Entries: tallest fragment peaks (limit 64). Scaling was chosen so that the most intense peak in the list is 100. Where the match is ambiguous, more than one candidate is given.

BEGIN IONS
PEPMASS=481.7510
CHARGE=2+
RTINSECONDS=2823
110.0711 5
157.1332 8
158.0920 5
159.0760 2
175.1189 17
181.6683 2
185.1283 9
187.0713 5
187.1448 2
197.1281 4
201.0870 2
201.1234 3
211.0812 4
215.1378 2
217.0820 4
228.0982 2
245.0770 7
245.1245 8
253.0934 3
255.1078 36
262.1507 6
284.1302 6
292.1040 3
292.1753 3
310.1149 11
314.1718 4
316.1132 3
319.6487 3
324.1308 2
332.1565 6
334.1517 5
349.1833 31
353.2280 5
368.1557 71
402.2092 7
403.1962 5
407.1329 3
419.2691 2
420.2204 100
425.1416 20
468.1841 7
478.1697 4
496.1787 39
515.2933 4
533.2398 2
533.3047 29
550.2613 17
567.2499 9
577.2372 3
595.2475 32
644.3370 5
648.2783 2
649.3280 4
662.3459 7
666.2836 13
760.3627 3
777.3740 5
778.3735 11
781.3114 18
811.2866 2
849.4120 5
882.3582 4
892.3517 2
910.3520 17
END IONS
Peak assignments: y1 +R (175.1189), y4 +PYD (550.2613), y5 +V (649.3280), y6 +E (778.3735), y7 +A (849.4120), b2 +LA (185.1283), b3 +E (314.1718), y1-NH3 (158.0920), y4-NH3 (533.2398), y6-H2O (760.3627), a2 (157.1332)
Peptide matches:
* LAEVPYDR (fairly confident)
Modifications: none | Monoisotopic mass: 961.4869 Da | Mass error: +0.6 ppm | Share of listed intensity explained: 13% | Taxon: Mycobacterium tuberculosis | Neutral mass: 961.487 Da | Stretches of unproven order: P5-D7
Probable co-eluting peptide: DGHDAVADEIASSR [z=3] - y2 (262.1507), b3 (310.1149), y3 (349.1833), y4 (420.2204), b4 (425.1416), b5 (496.1787), y5 (533.3047), b6 (595.2475), y6 (662.3459), b7 (666.2836), y7 (777.3740), b8 (781.3114), b9 (910.3520)

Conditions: The sample was taken from Mycobacterium tuberculosis H37Rv. Proteolysis: trypsin. Instrument: Orbitrap Eclipse.